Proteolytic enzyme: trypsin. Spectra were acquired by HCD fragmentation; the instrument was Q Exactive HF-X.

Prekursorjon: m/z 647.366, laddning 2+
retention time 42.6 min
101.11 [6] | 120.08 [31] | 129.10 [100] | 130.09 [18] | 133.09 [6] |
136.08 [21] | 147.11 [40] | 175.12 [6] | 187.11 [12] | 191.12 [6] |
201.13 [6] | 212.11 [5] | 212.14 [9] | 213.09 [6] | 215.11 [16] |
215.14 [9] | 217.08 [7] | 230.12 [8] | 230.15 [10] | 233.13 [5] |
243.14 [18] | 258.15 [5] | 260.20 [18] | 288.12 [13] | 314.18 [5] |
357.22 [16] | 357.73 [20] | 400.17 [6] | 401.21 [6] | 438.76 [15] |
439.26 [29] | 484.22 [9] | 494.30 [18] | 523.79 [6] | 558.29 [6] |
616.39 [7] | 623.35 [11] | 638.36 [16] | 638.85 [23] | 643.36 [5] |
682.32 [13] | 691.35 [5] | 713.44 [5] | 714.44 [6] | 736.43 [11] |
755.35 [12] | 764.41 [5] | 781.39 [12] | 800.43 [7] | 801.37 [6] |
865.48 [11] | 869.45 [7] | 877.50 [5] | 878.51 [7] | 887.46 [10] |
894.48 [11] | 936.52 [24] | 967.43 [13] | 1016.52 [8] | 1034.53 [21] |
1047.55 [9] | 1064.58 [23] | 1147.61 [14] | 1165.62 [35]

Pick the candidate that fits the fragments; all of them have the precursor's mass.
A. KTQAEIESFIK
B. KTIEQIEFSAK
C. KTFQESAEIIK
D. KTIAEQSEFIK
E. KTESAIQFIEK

Candidate A.

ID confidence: 99%
Marked peaks: 101.11 -> a1, 120.08 -> Imm-F, 129.10 -> y1-18, 130.09 -> y1-17, 147.11 -> y1, 212.11 -> internal TQ-18, 212.14 -> b2-18, 215.14 -> internal EI-28, 217.08 -> internal ES, 230.12 -> internal TQ, 230.15 -> b2, 243.14 -> internal EI, 260.20 -> y2, 494.30 -> y4, 523.79 -> y9-18^2+, 558.29 -> b5, 623.35 -> y5, 638.36 -> precursor-18^2+, 638.85 -> precursor-17^2+, 736.43 -> y6, 800.43 -> b7, 865.48 -> y7, 869.45 -> b8-18, 887.46 -> b8, 936.52 -> y8, 1016.52 -> b9-18, 1034.53 -> b9, 1047.55 -> y9-17, 1064.58 -> y9, 1147.61 -> b10, 1165.62 -> y10